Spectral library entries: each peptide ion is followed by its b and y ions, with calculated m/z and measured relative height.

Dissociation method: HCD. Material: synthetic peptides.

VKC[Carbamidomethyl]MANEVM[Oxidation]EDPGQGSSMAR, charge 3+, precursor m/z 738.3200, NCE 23
175.119 1 y1
228.171 5 b2
246.156 1 y2
368.674 2 y7^2+
377.197 1 y3
388.201 1 b3
417.186 2 b7^2+
445.711 100 y9^2+
464.229 5 y4
503.225 11 y10^2+
519.242 5 b4
540.238 10 b9^2+
551.261 6 y5
567.746 2 y11^2+
590.279 4 b5
604.759 8 b10^2+
608.282 43 y6
641.264 15 y12^2+
662.273 58 b11^2+
690.798 6 y13^2+
710.799 3 b12^2+
736.341 7 y7
793.362 13 y8
803.339 25 b14^2+
812.341 4 y15^2+
831.850 4 b15^2+
833.364 11 b7
875.366 1 b16^2+
890.415 79 y9
932.433 16 b8
993.395 2 y18^2+
1005.442 11 y10
1079.468 4 b9
1134.484 10 y11
1208.511 5 b10
1281.520 6 y12
1323.538 32 b11
1477.612 1 b13

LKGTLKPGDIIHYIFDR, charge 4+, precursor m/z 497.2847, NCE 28
175.119 7 y1
242.186 11 b2
321.221 3 b6^2+
357.184 2 y5^2+
400.255 3 b4
425.259 4 b12^3+
425.714 10 y6^2+
437.214 12 y3
449.235 30 y11^3+
512.313 4 b10^2+
513.340 5 b5
517.308 3 b14^3+
538.798 5 y8^2+
550.298 13 y4
568.856 2 b11^2+
582.318 100 y15^3+
596.311 3 y9^2+
604.673 2 b16^3+
624.822 4 y10^2+
625.016 25 y16^3+
637.385 10 b12^2+
673.349 40 y11^2+
713.362 16 y5
737.396 2 y12^2+
850.421 7 y6

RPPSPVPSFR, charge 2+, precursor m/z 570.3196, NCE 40
175.119 100 y1
303.174 4 y5^2+
322.187 7 y2
409.219 11 y3
438.246 5 b4
492.269 19 y9^2+
506.272 16 y4
634.367 28 b6
702.393 17 y6
789.425 8 y7
818.452 8 b8
886.478 26 y8
983.531 32 y9

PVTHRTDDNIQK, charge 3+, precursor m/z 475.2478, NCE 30
147.113 16 y1
197.128 18 b2
275.171 7 y2
298.176 2 b3
404.209 2 b7^2+
461.723 7 b8^2+
495.254 2 y8^2+
502.298 3 y4
518.744 37 b9^2+
563.784 16 y9^2+
575.286 7 b10^2+
614.307 100 y10^2+
663.842 35 y11^2+
1036.481 9 b9

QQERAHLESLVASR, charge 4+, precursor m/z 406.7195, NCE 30
175.119 27 y1
216.632 2 y4^2+
257.124 1 b2
262.151 17 y2
273.174 1 y5^2+
333.188 100 y3
375.686 18 b6^2+
432.257 36 y4
496.749 23 b8^2+
540.265 35 b9^2+
545.341 1 y5
596.807 3 b10^2+
613.305 3 b5
632.373 6 y6
750.364 11 b6
761.415 1 y7